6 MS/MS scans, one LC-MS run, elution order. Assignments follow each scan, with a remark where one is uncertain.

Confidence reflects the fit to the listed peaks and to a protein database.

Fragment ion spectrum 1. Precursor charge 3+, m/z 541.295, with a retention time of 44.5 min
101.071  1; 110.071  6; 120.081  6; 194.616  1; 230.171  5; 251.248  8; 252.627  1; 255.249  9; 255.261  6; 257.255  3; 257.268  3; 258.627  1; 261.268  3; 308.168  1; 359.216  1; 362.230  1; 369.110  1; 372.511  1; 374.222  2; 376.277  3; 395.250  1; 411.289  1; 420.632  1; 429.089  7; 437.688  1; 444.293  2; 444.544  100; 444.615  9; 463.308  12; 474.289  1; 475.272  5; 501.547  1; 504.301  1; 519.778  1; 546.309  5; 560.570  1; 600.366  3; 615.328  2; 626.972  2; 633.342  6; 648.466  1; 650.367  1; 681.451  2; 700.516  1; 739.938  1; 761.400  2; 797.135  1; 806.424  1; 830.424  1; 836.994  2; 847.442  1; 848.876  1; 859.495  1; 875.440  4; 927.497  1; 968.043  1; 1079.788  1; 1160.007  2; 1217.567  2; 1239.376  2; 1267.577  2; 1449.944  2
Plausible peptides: {"[TMT6plex]-GSTASQNFHSK[TMT6plex]": "confident"}
Share of listed intensity explained: 25%; Order not shown by the fragments: G1-S2
Peak labels: 101.071 (imm. Q), 110.071 (imm. H), 120.081 (imm. F), 230.171 (tag ion), 374.222 (b2+), 376.277 (y1+), 463.308 (y2+), 475.272 (b3+), 546.309 (b4+), 600.366 (y3+), 615.328 (b5-H2O+), 633.342 (b5+), 761.400 (b6+), 847.442 (a7+), 875.440 (b7+)

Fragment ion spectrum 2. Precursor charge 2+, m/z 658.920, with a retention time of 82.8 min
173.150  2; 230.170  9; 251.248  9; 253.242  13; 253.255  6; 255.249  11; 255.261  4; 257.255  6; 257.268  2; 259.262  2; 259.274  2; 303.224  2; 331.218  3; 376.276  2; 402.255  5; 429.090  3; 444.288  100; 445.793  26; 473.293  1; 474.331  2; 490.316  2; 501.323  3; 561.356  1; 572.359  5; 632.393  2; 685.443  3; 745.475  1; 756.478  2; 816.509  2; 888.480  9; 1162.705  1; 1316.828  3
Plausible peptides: {"[TMT6plex]-TAVALAANK[TMT6plex]": "probable"}
Share of listed intensity explained: 19%; Order not shown by the fragments: none
Peak labels: 230.170 (tag ion), 303.224 (a1+), 331.218 (b1+), 376.276 (y1+), 402.255 (b2+), 473.293 (y2-NH3+), 490.316 (y2+), 501.323 (b3+), 561.356 (y3+), 572.359 (b4+), 632.393 (y4+), 685.443 (b5+), 745.475 (y5+), 756.478 (b6+), 816.509 (y6+), 1316.828 (prec+)

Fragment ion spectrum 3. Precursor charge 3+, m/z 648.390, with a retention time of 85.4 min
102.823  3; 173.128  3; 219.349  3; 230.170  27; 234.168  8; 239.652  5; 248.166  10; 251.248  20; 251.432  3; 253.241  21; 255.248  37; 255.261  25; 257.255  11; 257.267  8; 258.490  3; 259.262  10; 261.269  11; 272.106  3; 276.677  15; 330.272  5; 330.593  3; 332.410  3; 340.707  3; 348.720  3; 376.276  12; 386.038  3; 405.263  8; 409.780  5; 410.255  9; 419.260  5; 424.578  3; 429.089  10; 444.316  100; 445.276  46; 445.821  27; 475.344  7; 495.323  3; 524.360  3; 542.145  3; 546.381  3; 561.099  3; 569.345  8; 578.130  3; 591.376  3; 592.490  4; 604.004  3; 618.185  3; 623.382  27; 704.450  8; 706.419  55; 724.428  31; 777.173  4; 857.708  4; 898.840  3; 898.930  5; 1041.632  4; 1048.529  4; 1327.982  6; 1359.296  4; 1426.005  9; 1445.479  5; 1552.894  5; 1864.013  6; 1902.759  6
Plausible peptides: {"[TMT6plex]-KHGATIMASLGTAVK[TMT6plex]": "possible", "K[TMT6plex]HGATIMASLGTAVK[TMT6plex]": "possible"}
These differ only in where the modification sits.
Peak labels for the first candidate: 230.170 (tag ion), 239.652 (b2-NH3++), 248.166 (b2++), 276.677 (b3++), 330.272 (a1+), 376.276 (y1+), 410.255 (b6-H2O++), 419.260 (b6++), 475.344 (y2+), 495.323 (b2+), 546.381 (y3+), 623.382 (b4+), 704.450 (y5+), 706.419 (b5-H2O+), 724.428 (b5+)

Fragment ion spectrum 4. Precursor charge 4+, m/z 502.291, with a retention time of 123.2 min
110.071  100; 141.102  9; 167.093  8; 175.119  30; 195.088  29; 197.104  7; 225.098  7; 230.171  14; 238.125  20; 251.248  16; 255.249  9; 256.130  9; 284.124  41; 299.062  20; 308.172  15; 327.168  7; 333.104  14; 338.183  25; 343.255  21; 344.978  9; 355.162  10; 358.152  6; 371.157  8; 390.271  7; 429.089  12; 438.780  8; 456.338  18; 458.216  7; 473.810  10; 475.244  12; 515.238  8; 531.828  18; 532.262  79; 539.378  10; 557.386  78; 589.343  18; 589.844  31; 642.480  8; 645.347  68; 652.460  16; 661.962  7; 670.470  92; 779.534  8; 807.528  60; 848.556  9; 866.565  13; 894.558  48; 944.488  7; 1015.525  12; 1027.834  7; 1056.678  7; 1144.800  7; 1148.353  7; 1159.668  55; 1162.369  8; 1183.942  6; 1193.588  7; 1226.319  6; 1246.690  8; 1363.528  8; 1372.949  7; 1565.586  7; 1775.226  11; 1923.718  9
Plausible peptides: {"[TMT6plex]-LLTLHSPADAIIGHYR": "confident"}
Share of listed intensity explained: 79%; Order not shown by the fragments: A10-I11
Peak labels: 110.071 (imm. H), 167.093 (int(GH-CO)), 175.119 (y1+), 195.088 (int(GH)), 197.104 (int(HS-CO)), 225.098 (int(HS)), 230.171 (tag ion), 238.125 (y3++), 256.130 (int(SPA)), 284.124 (int(PAD)), 308.172 (int(IGH)), 338.183 (y2+), 343.255 (b1+), 355.162 (int(PADA)), 358.152 (int(GHY)), 371.157 (int(SPAD)), 438.780 (b6-H2O++), 456.338 (b2+), 458.216 (y3-NH3+), 475.244 (y3+), 515.238 (y4-NH3+), 531.828 (b8++), 532.262 (y4+), 539.378 (b3-H2O+), 557.386 (b3+), 589.343 (b9++), 642.480 (a4+), 645.347 (y5+), 652.460 (b4-H2O+), 670.470 (b4+), 779.534 (a5+), 807.528 (b5+), 866.565 (a6+), 894.558 (b6+), 944.488 (y8+), 1015.525 (y9+), 1159.668 (b9-H2O+)

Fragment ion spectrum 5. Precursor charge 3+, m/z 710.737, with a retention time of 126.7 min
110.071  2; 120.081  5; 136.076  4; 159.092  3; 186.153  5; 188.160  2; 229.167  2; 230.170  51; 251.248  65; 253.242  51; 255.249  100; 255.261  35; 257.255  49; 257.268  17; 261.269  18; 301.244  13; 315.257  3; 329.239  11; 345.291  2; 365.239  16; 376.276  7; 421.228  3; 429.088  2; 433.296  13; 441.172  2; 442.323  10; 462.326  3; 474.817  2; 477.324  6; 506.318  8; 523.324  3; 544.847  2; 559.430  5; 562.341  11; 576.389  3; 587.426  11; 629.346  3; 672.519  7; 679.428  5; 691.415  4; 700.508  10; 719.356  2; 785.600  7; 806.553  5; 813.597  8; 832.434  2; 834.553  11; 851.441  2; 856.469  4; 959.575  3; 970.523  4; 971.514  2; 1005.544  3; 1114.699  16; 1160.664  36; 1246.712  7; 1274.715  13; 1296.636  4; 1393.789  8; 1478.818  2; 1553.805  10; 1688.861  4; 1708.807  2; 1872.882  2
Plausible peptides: {"[TMT6plex]-K[TMT6plex]LLWDYC[Carbamidomethyl]DVTK[TMT6plex] selected as M+2": "probable"}
Share of listed intensity explained: 20%; Order not shown by the fragments: W4-D5
Peak labels: 136.076 (imm. Y), 159.092 (imm. W), 230.170 (tag ion), 376.276 (y1+), 477.324 (y2+), 559.430 (a1+), 576.389 (y3+), 587.426 (b1+), 672.519 (a2+), 691.415 (y4+), 700.508 (b2+), 785.600 (a3+), 813.597 (b3+), 851.441 (y5+), 1114.699 (b5+)

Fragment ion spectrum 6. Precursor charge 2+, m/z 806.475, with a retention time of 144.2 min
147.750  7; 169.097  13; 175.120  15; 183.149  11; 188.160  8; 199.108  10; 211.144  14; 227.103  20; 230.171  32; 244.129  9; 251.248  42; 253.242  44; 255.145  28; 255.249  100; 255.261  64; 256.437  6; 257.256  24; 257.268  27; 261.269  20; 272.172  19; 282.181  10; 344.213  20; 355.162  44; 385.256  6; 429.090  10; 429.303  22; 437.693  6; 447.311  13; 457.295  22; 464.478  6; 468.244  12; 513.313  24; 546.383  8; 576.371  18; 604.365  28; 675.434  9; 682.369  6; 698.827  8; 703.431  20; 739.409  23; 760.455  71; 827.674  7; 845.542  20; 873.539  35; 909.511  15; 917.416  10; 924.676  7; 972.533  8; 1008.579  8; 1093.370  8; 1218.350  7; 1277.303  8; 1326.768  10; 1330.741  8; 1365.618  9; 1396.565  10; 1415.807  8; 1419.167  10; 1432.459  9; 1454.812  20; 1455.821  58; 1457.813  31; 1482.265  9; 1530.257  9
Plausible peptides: {"[TMT6plex]-GGLFVGLPEQIPR": "confident"}
Share of listed intensity explained: 40%; Order not shown by the fragments: G1-G2, P8-E9
Peak labels: 175.120 (y1+), 230.171 (tag ion), 255.145 (y2-NH3+), 272.172 (y2+), 344.213 (b2+), 355.162 (int(PEQ)), 385.256 (y3+), 429.303 (a3+), 457.295 (b3+), 468.244 (int(LPEQ)), 513.313 (y4+), 576.371 (a4+), 604.365 (b4+), 675.434 (a5+), 703.431 (b5+), 739.409 (y6+), 760.455 (b6+), 845.542 (a7+), 873.539 (b7+), 909.511 (y8+), 1008.579 (y9+)

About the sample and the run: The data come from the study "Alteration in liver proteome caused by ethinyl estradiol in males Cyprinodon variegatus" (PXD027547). Source organism: Cyprinodon variegatus. The study asks how the synthetic estrogen ethinyl estradiol changes the liver proteome of adult male sheepshead minnow. Fish were exposed to 100 ng/L ethinyl estradiol or a DMSO solvent control for 7 days. Five pools per treatment, each of three fish, were labelled in one TMT10-plex set and split into 8 fractions. The sample: run type: fraction series; material: liver; sex: male; TMT mix: 5 ethinyl estradiol 100 ng/L pools and 5 solvent control (DMSO) pools; time: 7 days exposure. Proteins were cut into peptides with trypsin. Spectra were acquired on LTQ Orbitrap Elite.